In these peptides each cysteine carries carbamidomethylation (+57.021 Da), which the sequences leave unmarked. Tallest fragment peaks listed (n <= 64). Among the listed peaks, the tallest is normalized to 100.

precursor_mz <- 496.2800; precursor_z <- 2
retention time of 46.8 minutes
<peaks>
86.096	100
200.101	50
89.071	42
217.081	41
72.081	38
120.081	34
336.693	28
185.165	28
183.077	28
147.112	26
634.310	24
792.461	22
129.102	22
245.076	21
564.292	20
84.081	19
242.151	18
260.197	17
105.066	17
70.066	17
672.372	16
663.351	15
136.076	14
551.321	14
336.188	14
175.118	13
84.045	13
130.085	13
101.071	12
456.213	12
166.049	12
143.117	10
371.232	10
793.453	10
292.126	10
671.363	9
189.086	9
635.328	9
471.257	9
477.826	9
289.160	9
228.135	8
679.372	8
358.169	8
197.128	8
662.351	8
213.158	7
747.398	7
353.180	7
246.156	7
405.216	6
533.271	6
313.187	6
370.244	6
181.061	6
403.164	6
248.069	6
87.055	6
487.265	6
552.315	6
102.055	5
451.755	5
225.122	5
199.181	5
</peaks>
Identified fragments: y1 +K at 147.112, y2 +L at 260.197, y4 +YQ at 551.321, y5 +Q at 679.372, y6 +L at 792.461, b2 +AQ at 200.101, b3 +L at 313.187, y1-H2O at 129.102, y1-NH3 at 130.085, y3-H2O at 370.244, y3-NH3 at 371.232, y5-NH3 at 662.351, b2-NH3 at 183.077, int(LQY) at 405.216, int(QLQY) at 533.271, imm. Q-NH3 at 84.045, imm. K-NH3 at 84.081, imm. L/I at 86.096, imm. Q at 101.071, imm. Y at 136.076
Best hit: AQLQYQLK - very strong
Modifications: none | Theoretical neutral mass: 990.5498 Da | Intensity explained: 40% | Bonds covered: 5 of 7 | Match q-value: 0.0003 | Protein's organism: Saccharomyces cerevisiae | Measured neutral mass: 990.545 Da

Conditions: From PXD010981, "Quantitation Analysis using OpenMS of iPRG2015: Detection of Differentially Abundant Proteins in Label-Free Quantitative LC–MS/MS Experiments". The biological material was derived from Saccharomyces cerevisiae. Experimental condition: strain: S288c (ATCC 204508); material: tryptic digest of whole cells with spiked-in protein digests; spike-in mixture: sample 1. Cleaved with trypsin. Instrument and fragmentation method: Q Exactive, HCD.